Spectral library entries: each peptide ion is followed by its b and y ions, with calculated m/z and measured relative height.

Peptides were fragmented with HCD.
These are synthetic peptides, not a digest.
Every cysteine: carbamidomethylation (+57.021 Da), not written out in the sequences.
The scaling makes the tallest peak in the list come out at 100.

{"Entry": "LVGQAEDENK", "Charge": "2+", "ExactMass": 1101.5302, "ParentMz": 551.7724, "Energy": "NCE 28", "data": [[147.1128,1,"y1+"],[213.1598,34,"b2+"],[261.1557,4,"y2+"],[270.1812,4,"b3+"],[390.1983,3,"y3+"],[398.2398,3,"b4+"],[417.1854,1,"y7++"],[445.6961,3,"y8++"],[469.2769,1,"b5+"],[495.2303,6,"y9++"],[505.2253,4,"y4+"],[598.3195,1,"b6+"],[634.2679,7,"y5+"],[705.3050,21,"y6+"],[713.3464,1,"b7+"],[833.3635,3,"y7+"],[842.3890,1,"b8+"],[890.3850,100,"y8+"],[956.4319,1,"b9+"],[989.4534,8,"y9+"]]}

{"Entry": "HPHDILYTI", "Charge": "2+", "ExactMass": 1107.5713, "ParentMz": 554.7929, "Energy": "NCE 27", "data": [[132.1019,28,"y1+"],[233.1496,100,"y2+"],[235.1190,20,"b2+"],[244.1060,2,"b4++"],[300.6481,11,"b5++"],[357.1901,23,"b6++"],[396.2129,7,"y3+"],[438.7218,24,"b7++"],[487.2048,6,"b4+"],[489.2456,33,"b8++"],[600.2889,24,"b5+"],[713.3729,81,"b6+"],[876.4363,68,"b7+"],[977.4839,17,"b8+"]]}

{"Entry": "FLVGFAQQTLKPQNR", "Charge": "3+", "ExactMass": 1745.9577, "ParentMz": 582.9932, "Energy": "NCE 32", "data": [[175.1190,21,"y1+"],[261.1598,93,"b2+"],[289.1619,3,"y2+"],[360.2282,4,"b3+"],[417.2496,1,"b4+"],[492.7829,6,"y8++"],[514.2732,66,"y4+"],[556.8122,7,"y9++"],[592.3307,30,"y10++"],[617.3531,3,"b11++"],[635.3552,3,"b6+"],[642.3682,17,"y5+"],[665.8649,21,"y11++"],[694.3757,94,"y12++"],[743.9099,100,"y13++"],[755.4523,10,"y6+"],[800.4519,8,"y14++"],[856.4999,13,"y7+"],[984.5585,9,"y8+"],[1112.6171,3,"y9+"]]}

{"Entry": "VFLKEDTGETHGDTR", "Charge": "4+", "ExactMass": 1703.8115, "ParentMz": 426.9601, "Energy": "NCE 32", "data": [[175.1190,5,"y1+"],[247.1441,5,"b2+"],[276.1666,100,"y2+"],[293.1406,17,"y5++"],[343.6645,11,"y6++"],[391.1936,3,"y3+"],[408.1858,1,"y7++"],[436.6965,7,"y8++"],[448.2150,27,"y4+"],[449.2041,24,"y12+++"],[486.8988,6,"y13+++"],[487.2203,16,"y9++"],[535.9216,5,"y14+++"],[544.7338,10,"y10++"],[585.2739,18,"y5+"],[609.2551,20,"y11++"],[673.3026,22,"y12++"],[686.3217,15,"y6+"],[729.8446,2,"y13++"],[815.3642,4,"y7+"],[872.3857,9,"y8+"],[973.4333,7,"y9+"],[1088.4603,5,"y10+"],[1217.5029,4,"y11+"]]}

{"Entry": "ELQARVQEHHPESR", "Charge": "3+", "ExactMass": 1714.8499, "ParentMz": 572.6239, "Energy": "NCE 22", "data": [[262.1510,49,"y2+"],[313.1562,16,"y5++"],[381.6857,39,"y6++"],[488.2463,83,"y4+"],[546.2833,41,"b9++"],[614.8127,100,"b10++"],[673.3396,42,"y11++"],[727.8604,83,"b12++"],[737.3689,63,"y12++"],[954.5003,14,"b8+"],[1091.5592,12,"b9+"]]}

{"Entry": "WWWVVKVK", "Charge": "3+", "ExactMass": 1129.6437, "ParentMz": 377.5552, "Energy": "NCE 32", "data": [[147.1128,100,"y1+"],[237.1759,4,"y4++"],[246.1812,70,"y2+"],[373.1659,26,"b2+"],[374.2762,64,"y3+"],[473.3446,55,"y4+"],[559.2452,3,"b3+"],[572.4130,56,"y5+"],[758.4923,18,"y6+"]]}